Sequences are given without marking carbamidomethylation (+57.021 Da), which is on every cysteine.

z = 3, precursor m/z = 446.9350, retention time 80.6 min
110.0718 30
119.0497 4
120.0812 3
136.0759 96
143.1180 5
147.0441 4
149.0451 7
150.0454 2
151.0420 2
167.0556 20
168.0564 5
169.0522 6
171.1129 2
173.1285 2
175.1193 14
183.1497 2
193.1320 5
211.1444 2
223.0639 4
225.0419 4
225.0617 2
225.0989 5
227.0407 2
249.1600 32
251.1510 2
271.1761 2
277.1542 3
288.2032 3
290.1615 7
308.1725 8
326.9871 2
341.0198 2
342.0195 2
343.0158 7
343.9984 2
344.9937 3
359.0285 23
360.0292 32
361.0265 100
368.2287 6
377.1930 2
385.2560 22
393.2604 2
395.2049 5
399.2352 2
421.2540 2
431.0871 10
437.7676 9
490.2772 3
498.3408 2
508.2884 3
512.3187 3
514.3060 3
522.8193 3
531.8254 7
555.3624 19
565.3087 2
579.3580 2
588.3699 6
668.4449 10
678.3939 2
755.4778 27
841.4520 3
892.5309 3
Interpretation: YLGLHSIGIPIR
Probability: 0.99
Formula: C63H103N17O15
Monoisotopic mass: 1337.7820 Da
Backbone bonds with an ion: 10 of 11
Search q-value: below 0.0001
Protein: Uncharacterized protein (Pden_0393, A1AZ13)
Measured neutral mass: 1337.783 Da
Order taken from the database: G3-L4
Assigned peaks:
110.0718 30 immonium H
119.0497 4 unassigned
120.0812 3 unassigned
136.0759 96 immonium Y
143.1180 5 internal-LG-CO
147.0441 4 unassigned
149.0451 7 unassigned
150.0454 2 unassigned
151.0420 2 unassigned
167.0556 20 unassigned
168.0564 5 unassigned
169.0522 6 unassigned
171.1129 2 internal-LG
173.1285 2 unassigned
175.1193 14 y1
183.1497 2 internal-IP-CO
193.1320 5 y3²⁺
211.1444 2 internal-IP
223.0639 4 unassigned
225.0419 4 unassigned
225.0617 2 unassigned
225.0989 5 internal-HS
227.0407 2 unassigned
249.1600 32 a2
251.1510 2 internal-LH
271.1761 2 y2-NH3
277.1542 3 b2
288.2032 3 y2
290.1615 7 unassigned
308.1725 8 internal-GLH
326.9871 2 unassigned
341.0198 2 unassigned
342.0195 2 unassigned
343.0158 7 unassigned
343.9984 2 unassigned
344.9937 3 unassigned
359.0285 23 unassigned
360.0292 32 unassigned
361.0265 100 unassigned
368.2287 6 y3-NH3
377.1930 2 unassigned
385.2560 22 y3
393.2604 2 unassigned
395.2049 5 internal-GLHS
399.2352 2 unassigned
421.2540 2 internal-LGLH
431.0871 10 unassigned
437.7676 9 y8-H2O²⁺
490.2772 3 unassigned
498.3408 2 y4
508.2884 3 unassigned
512.3187 3 unassigned
514.3060 3 unassigned
522.8193 3 y10-H2O²⁺
531.8254 7 y10²⁺
555.3624 19 y5
565.3087 2 unassigned
579.3580 2 y11-H2O²⁺
588.3699 6 y11²⁺
668.4449 10 y6
678.3939 2 unassigned
755.4778 27 y7
841.4520 3 b8
892.5309 3 y8

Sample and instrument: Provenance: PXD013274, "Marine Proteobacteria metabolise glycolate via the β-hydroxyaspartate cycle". Organism of origin: Paracoccus denitrificans PD1222. Recorded for this sample: strain: PD1222; material: cells; time: mid-exponential phase; extract: SDS lysate, tryptic peptides (SP3). Digest: trypsin. The data come from Q Exactive.